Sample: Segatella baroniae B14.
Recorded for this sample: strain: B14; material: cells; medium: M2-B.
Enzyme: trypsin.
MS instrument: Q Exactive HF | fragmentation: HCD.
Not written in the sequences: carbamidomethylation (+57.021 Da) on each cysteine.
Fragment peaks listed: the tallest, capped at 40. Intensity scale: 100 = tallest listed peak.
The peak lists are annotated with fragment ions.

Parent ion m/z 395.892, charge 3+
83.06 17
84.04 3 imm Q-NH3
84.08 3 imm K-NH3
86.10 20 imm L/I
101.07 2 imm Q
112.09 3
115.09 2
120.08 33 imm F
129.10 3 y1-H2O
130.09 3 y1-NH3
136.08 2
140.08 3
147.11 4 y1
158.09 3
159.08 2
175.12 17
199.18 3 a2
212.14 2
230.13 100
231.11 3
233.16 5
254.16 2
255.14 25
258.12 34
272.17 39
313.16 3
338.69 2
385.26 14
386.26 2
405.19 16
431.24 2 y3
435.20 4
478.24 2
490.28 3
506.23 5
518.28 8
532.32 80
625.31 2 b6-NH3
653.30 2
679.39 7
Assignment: LIDAQTIFHK (confidence 60%)